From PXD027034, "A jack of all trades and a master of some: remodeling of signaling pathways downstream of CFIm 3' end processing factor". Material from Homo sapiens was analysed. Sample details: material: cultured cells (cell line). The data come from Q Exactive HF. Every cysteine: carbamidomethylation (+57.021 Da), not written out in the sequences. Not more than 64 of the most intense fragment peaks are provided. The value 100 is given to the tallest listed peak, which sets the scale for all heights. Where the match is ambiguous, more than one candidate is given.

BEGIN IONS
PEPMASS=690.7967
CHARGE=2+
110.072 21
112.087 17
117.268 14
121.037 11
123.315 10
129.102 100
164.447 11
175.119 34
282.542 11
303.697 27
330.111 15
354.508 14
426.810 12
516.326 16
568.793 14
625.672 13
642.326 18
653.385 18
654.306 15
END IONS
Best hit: no confident match
Precursor neutral mass: 1379.579 Da